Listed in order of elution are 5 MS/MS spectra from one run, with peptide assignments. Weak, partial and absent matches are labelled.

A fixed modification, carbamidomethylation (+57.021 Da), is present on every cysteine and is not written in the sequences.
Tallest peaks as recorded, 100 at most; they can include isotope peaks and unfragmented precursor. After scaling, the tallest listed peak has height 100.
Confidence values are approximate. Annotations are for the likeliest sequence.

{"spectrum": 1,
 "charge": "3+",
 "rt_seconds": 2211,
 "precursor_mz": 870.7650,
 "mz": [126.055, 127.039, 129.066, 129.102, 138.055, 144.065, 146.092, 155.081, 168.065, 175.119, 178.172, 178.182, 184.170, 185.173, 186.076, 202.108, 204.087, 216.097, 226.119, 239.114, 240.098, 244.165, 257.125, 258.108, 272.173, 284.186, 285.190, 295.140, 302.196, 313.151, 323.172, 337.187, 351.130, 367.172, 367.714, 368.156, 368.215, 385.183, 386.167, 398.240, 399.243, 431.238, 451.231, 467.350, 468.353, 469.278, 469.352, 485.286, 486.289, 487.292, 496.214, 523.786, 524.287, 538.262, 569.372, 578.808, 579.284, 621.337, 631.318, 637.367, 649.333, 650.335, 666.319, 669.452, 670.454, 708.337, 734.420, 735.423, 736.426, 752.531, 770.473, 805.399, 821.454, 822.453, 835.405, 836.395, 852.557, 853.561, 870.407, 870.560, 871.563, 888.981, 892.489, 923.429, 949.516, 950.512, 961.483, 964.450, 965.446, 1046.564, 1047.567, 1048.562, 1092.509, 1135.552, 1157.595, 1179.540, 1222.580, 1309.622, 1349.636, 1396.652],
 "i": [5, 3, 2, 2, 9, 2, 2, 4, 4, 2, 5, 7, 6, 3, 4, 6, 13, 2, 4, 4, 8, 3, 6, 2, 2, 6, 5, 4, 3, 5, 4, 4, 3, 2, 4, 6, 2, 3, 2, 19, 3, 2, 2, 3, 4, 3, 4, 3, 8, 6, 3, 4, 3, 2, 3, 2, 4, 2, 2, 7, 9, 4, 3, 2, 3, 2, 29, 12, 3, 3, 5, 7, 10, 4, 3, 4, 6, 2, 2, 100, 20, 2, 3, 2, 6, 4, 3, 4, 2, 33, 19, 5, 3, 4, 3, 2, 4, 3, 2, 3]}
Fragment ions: y2 +PK at 244.165; y4 +PG at 398.240; y5 +A at 469.278; y7 +PA at 637.367; y8 +P at 734.420; y8++ at 367.714; y9 +S at 821.454; y10 +A at 892.489; y11 +G at 949.516; y12 +P at 1046.564; y12++ at 523.786; b3 +GGT at 216.097; b4 +P at 313.151; b6 +PQ at 538.262; b7 +Q at 666.319; b9 +Q(+0.98)Q at 923.429; b11 +QQ at 1179.540; y1-H2O at 129.102; y13-NH3 at 1157.595; y13-H2O++ at 578.808; b4-H2O at 295.140; internal PGA at 226.119; internal PPQ at 323.172; internal PPAA at 337.187; internal QQQ at 385.183; internal QQQ(+0.98) at 386.167; internal PPQQ at 451.231; y8++ isotope at 368.215; y4 isotope at 399.243; y12++ isotope at 524.287; y8 isotope at 735.423; y8 2nd isotope at 736.426; y9 isotope at 822.453; y11 isotope at 950.512; y12 isotope at 1047.567; y12 2nd isotope at 1048.562
Match: GGTPPQQQ(+0.98)QQQQQQPGASPPAAPGPK at M+1
Assignment confidence: fair

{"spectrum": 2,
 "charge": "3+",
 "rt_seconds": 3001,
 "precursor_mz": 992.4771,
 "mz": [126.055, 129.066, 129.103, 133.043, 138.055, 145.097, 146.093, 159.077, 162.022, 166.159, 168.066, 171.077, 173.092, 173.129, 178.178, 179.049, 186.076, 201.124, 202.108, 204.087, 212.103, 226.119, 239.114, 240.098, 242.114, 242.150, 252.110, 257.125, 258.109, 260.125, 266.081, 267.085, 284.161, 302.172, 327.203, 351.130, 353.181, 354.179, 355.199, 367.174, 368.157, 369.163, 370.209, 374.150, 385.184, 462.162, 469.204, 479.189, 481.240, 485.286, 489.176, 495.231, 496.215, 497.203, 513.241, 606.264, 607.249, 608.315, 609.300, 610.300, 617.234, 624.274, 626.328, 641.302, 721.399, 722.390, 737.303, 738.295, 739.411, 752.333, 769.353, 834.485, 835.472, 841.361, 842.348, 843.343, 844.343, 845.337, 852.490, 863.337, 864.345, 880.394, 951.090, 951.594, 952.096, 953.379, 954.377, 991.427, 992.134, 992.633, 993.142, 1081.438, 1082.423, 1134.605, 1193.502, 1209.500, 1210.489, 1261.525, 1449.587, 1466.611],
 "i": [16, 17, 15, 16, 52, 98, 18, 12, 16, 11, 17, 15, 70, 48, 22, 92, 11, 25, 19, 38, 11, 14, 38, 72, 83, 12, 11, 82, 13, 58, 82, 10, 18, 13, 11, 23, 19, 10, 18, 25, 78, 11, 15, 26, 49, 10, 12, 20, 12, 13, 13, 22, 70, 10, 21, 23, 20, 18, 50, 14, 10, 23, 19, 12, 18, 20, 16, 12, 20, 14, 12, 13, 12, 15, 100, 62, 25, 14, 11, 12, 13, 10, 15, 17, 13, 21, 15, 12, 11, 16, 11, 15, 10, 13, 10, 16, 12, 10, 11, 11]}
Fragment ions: y3 +HMS at 374.150; y4 +N(+0.98) at 489.176; y5 +Q at 617.234; y7 +PQ at 842.348; b2 +QQ at 257.125; b3 +Q at 385.184; b4 +Q at 513.241; b5 +L at 626.328; b6 +L at 739.411; b7 +I at 852.490; y8-NH3 at 953.379; y9-H2O at 1081.438; y9-NH3 at 1082.423; y10-H2O at 1209.500; y10-NH3 at 1210.489; y12-NH3 at 1466.611; b2-H2O at 239.114; b2-NH3 at 240.098; b3-H2O at 367.174; b3-NH3 at 368.157; b4-H2O at 495.231; b4-NH3 at 496.215; b5-H2O at 608.315; b5-NH3 at 609.300; b6-H2O at 721.399; b6-NH3 at 722.390; b7-H2O at 834.485; b7-NH3 at 835.472; internal QPQ at 354.179; internal QQL at 370.209; internal PQQN(+0.98) at 469.204; internal PQQN(+0.98)H at 606.264; internal PQQN(+0.98)HM at 737.303; b3-NH3 isotope at 369.163; b5-NH3 isotope at 610.300; y8-NH3 isotope at 954.377
Match: QQQQLLIQQQQQQQQQ(+0.98)QPQQN(+0.98)HMS
Assignment confidence: speculative
Other possibilities: QQQQLLIQQQQQQQQQQ(+0.98)PQQN(+0.98)HMS - speculative; QQQQLLIQQQQQQQQ(+0.98)QQPQQN(+0.98)HMS - speculative; QQQQLLIQQQQQQQ(+0.98)QQQPQQN(+0.98)HMS - speculative
Positional isomers that this scan does not fully resolve.

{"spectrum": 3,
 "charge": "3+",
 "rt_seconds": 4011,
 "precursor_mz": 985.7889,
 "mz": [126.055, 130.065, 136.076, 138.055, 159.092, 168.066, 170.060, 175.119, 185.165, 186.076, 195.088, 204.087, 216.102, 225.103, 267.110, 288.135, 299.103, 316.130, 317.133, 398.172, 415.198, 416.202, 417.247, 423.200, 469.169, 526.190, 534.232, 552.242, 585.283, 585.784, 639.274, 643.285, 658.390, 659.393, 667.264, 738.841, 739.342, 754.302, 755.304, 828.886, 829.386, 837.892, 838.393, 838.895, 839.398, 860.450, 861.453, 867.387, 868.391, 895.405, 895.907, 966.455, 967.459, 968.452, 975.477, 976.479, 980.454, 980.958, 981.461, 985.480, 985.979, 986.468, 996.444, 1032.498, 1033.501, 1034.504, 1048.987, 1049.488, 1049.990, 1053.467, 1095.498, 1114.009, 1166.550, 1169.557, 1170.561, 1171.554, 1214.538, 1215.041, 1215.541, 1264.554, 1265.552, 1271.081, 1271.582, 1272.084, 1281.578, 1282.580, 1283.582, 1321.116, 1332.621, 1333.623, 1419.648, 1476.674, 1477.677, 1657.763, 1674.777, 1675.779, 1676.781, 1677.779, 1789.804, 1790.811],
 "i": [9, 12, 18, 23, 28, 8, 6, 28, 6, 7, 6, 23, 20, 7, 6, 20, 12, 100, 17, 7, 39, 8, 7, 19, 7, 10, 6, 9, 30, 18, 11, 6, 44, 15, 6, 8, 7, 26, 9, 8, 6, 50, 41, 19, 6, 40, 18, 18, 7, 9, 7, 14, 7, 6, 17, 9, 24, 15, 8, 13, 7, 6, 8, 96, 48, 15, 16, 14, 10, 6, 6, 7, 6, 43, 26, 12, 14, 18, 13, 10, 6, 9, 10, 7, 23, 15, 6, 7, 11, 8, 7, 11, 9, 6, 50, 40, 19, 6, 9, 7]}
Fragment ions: y1 +R at 175.119; y3 +LE at 417.247; y5 +LQ at 658.390; y7 +SD at 860.450; y8 +D at 975.477; y9 +G at 1032.498; y10 +H at 1169.557; y10++ at 585.283; y11 +Y at 1332.621; y12 +S at 1419.648; y13 +G at 1476.674; y13++ at 738.841; y15 +PT at 1674.777; y15++ at 837.892; y16 +D at 1789.804; y16++ at 895.405; y18++ +GI at 980.454; y19++ +H at 1048.987; y22++ +SDE at 1214.538; y23++ +I at 1271.081; b2 +WE at 316.130; b3 +V at 415.198; b8 at 996.444; b9 +G at 1053.467; b10 +I at 1166.550; b11 +D at 1281.578; y15-NH3 at 1657.763; y15-H2O++ at 828.886; a2 at 288.135; a8 at 968.452; internal HG at 195.088; internal EH at 267.110; internal HGID at 423.200; internal SDEH at 469.169; internal PTGSYH at 643.285; immonium Y at 136.076; immonium W at 159.092; b2 isotope at 317.133; b3 isotope at 416.202; y10++ isotope at 585.784; y5 isotope at 659.393; y13++ isotope at 739.342; y15-H2O++ isotope at 829.386; y15++ isotope at 838.393; y15++ 2nd isotope at 838.895; y15++ 3rd isotope at 839.398; y7 isotope at 861.453; y16++ isotope at 895.907; y8 isotope at 976.479; y18++ isotope at 980.958; y18++ 2nd isotope at 981.461; y9 isotope at 1033.501; y9 2nd isotope at 1034.504; y19++ isotope at 1049.488; y19++ 2nd isotope at 1049.990; y10 isotope at 1170.561; y10 2nd isotope at 1171.554; y22++ isotope at 1215.041; y22++ 2nd isotope at 1215.541; y23++ isotope at 1271.582; y23++ 2nd isotope at 1272.084; b11 isotope at 1282.580; b11 2nd isotope at 1283.582; y11 isotope at 1333.623; y13 isotope at 1477.677; y15 isotope at 1675.779; y15 2nd isotope at 1676.781; y15 3rd isotope at 1677.779; y16 isotope at 1790.811
Match: WEVISDEHGIDPTGSYHGDSDLQLER
Assignment confidence: firm

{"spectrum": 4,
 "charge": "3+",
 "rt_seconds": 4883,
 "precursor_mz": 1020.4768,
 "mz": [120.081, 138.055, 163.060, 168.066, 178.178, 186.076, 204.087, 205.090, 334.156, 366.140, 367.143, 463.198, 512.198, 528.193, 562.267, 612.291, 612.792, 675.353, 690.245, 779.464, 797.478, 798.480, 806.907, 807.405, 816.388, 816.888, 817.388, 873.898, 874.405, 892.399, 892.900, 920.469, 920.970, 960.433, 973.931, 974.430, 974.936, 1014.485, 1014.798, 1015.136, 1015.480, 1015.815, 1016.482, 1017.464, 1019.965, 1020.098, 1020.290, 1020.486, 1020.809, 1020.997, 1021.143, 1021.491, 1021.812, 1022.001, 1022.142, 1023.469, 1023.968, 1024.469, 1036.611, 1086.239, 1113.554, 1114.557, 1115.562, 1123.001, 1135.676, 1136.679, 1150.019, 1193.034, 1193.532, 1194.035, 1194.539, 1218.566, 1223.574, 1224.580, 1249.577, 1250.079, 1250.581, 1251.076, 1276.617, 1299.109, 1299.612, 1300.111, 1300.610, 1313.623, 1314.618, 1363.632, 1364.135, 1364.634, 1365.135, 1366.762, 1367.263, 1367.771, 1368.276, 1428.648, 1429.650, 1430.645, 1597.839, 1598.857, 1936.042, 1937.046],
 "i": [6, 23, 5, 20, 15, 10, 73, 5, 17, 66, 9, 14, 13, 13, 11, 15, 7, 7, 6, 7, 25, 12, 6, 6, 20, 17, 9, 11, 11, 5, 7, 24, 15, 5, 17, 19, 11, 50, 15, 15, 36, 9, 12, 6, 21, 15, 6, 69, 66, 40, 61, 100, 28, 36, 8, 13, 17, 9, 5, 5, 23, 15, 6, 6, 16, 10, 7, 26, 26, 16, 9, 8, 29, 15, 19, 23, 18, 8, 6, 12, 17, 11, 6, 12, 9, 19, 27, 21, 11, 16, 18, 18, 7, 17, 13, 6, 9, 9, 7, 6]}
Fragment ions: y9 at 1014.485; y10 +V at 1113.554; y11 +Y at 1276.617; y15++ at 816.388; y16++ +D at 873.898; y22++ at 1193.034; y23++ +I at 1249.577; y24++ +V at 1299.109; y25++ +E at 1363.632; b2 +FW at 334.156; b3 +E at 463.198; b4 +V at 562.267; b5 +I at 675.353; b11 at 1313.623; b12 +D at 1428.648; b16++ at 892.399; b17++ +Y at 973.931; b18++ +V at 1023.469; precursor-NH3+++ at 1014.798; immonium F at 120.081; y15++ isotope at 816.888; y15++ 2nd isotope at 817.388; y16++ isotope at 874.405; b16++ isotope at 892.900; b17++ isotope at 974.430; b17++ 2nd isotope at 974.936; precursor-NH3+++ isotope at 1015.136; y9 isotope at 1015.480; y9 2nd isotope at 1016.482; b18++ isotope at 1023.968; b18++ 2nd isotope at 1024.469; y10 isotope at 1114.557; y10 2nd isotope at 1115.562; y22++ isotope at 1193.532; y22++ 2nd isotope at 1194.035; y22++ 3rd isotope at 1194.539; y23++ isotope at 1250.079; y23++ 2nd isotope at 1250.581; y23++ 3rd isotope at 1251.076; y24++ isotope at 1299.612; y24++ 2nd isotope at 1300.111; y24++ 3rd isotope at 1300.610; b11 isotope at 1314.618; y25++ isotope at 1364.135; y25++ 2nd isotope at 1364.634; y25++ 3rd isotope at 1365.135; b12 isotope at 1429.650; b12 2nd isotope at 1430.645
Match: FWEVISDEHGIDPSGNYVGDSD(-18.01)LQLER
Assignment confidence: tentative
Other possibilities: FWEVISDEHGIDPSGNYVGDSDLQLE(-18.01)R - speculative; FWEVISDEHGIDPSGNYVGD(-18.01)SDLQLER - speculative
Positional isomers that this scan does not fully resolve.

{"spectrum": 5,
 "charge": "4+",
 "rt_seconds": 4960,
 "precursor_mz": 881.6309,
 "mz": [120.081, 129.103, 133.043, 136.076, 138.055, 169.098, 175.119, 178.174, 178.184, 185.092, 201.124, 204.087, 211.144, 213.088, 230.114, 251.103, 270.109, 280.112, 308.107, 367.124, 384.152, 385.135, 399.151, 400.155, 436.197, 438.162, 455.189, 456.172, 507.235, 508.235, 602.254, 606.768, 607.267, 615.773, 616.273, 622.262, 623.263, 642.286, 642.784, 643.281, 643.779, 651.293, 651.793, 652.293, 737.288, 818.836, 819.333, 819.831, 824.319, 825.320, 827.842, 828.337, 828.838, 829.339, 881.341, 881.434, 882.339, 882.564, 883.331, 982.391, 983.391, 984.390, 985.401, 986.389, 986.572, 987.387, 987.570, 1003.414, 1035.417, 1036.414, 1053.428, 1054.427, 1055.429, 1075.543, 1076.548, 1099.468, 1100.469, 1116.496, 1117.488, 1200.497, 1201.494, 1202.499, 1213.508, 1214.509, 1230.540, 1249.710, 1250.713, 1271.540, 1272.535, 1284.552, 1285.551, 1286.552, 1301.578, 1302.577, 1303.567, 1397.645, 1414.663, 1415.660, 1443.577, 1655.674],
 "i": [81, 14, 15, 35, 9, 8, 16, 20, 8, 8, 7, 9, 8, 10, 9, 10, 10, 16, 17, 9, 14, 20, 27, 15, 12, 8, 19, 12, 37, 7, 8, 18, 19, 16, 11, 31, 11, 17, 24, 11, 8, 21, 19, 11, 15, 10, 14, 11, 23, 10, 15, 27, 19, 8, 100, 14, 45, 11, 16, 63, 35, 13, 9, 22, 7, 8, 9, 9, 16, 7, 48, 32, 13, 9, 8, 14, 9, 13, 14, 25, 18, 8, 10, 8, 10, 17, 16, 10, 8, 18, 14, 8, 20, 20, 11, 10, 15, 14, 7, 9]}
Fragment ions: y1 +R at 175.119; y3 +TC at 436.197; y4 +A at 507.235; y5 +D at 622.262; y6 +D at 737.288; y7 +S at 824.319; y9 +TG at 982.391; y10 +A at 1053.428; y11 +F at 1200.497; y12 +A at 1271.540; y16++ at 827.842; b2 +QT at 230.114; b9 at 1003.414; b10 +I at 1116.496; b11 +N at 1230.540; b11++ at 615.773; b12 +A at 1301.578; b12++ at 651.293; b13 +I at 1414.663; y10-H2O at 1035.417; y16-H2O++ at 818.836; y16-NH3++ at 819.333; b2-NH3 at 213.088; b9-NH3 at 986.389; b10-NH3 at 1099.468; b11-NH3 at 1213.508; b11-H2O++ at 606.768; b12-NH3 at 1284.552; b12-H2O++ at 642.286; b12-NH3++ at 642.784; b13-NH3 at 1397.645; b20-H2O++ at 1117.488; internal PN(+0.98)G at 270.109; internal CF-CO at 280.112; internal CF at 308.107; internal PN(+0.98)GN at 384.152; internal PN(+0.98)GNA at 455.189; internal PN(+0.98)GNAF at 602.254; immonium F at 120.081; immonium C(cam) at 133.043; y4 isotope at 508.235; b11-H2O++ isotope at 607.267; b11++ isotope at 616.273; y5 isotope at 623.263; b12-NH3++ isotope at 643.281; b12-NH3++ 2nd isotope at 643.779; b12++ isotope at 651.793; b12++ 2nd isotope at 652.293; y16-NH3++ isotope at 819.831; y7 isotope at 825.320; y16++ isotope at 828.337; y16++ 2nd isotope at 828.838; y16++ 3rd isotope at 829.339; y9 isotope at 983.391; y9 2nd isotope at 984.390; y9 3rd isotope at 985.401; b9-NH3 isotope at 987.387; y10-H2O isotope at 1036.414; y10 isotope at 1054.427; y10 2nd isotope at 1055.429; b10-NH3 isotope at 1100.469; y11 isotope at 1201.494; y11 2nd isotope at 1202.499; b11-NH3 isotope at 1214.509; y12 isotope at 1272.535; b12-NH3 isotope at 1285.551; b12-NH3 2nd isotope at 1286.552; b12 isotope at 1302.577; b13 isotope at 1415.660
Match: QTFTGHESDINAICFFPN(+0.98)GNAFATGSDDATCR at M+1
Assignment confidence: tentative
Other possibilities: QTFTGHESDINAICFFPNGN(+0.98)AFATGSDDATCR at M+1 - speculative; QTFTGHESDINAICFFPN(+0.98)GN(+0.98)AFATGSDDATCR - speculative
The extra dalton could be deamidation or an isotope peak.

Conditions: Sample details: organism: Mus musculus; material: brain; treatment: hexosaminidase. The proteins had been digested by trypsin. Instrument and fragmentation method: Orbitrap Fusion Lumos, HCD.